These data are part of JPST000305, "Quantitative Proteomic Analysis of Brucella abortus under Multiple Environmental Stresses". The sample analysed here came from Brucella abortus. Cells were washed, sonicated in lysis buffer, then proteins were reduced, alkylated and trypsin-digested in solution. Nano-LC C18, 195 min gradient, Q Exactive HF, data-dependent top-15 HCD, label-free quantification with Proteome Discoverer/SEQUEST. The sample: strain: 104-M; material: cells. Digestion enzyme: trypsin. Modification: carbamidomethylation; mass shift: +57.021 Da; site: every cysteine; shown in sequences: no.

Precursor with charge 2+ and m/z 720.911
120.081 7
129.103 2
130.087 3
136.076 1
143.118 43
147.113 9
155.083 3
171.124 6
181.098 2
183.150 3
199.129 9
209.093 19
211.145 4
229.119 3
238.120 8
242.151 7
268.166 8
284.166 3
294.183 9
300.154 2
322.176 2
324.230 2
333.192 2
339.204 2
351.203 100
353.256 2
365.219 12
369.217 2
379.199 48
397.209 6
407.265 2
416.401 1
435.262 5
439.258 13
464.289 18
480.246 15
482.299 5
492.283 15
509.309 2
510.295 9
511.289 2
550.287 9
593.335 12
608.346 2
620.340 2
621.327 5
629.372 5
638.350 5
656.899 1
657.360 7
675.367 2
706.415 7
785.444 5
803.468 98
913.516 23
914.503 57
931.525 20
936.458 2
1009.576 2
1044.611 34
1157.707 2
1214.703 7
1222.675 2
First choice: EPGLIQPLLDAFK (prob. 0.99)
Mods: none
Chemical formula: C68H109N15O19
Calculated monoisotopic mass: 1439.8024 Da
Intensity explained: 66%
Bonds covered: 10 of 12
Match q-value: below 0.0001
Protein: Iron compound ABC transporter, periplasmic iron compound-binding protein, hypothetical (BruAb2_0530, Q578I6)
Location: 33-45
Organism: Brucella abortus
Neutral mass: 1439.807 Da
Residues the ladder does not order: E1-G3
Peak assignments: 147.113 = y1 | 294.183 = y2 | 365.219 = y3 | 480.246 = y4 | 593.335 = y5 | 706.415 = y6 | 803.468 = y7 | 931.525 = y8 | 1044.611 = y9 | 1157.707 = y10 | 397.209 = b4 | 510.295 = b5 | 638.350 = b6 | 129.103 = y1-H2O | 130.087 = y1-NH3 | 913.516 = y8-H2O | 914.503 = y8-NH3 | 209.093 = b2-H2O | 379.199 = b4-H2O | 492.283 = b5-H2O | 620.340 = b6-H2O | 621.327 = b6-NH3 | 369.217 = a4 | 482.299 = a5 | 155.083 = int PG | 183.150 = int PL-CO | 211.145 = int PL | 229.119 = int LD | 242.151 = int IQ | 268.166 = int PGL | 300.154 = int LDA | 324.230 = int PLL | 339.204 = int IQP | 439.258 = int PLLD | 509.309 = int PGLIQ | 657.360 = int PLLDAF | 120.081 = imm F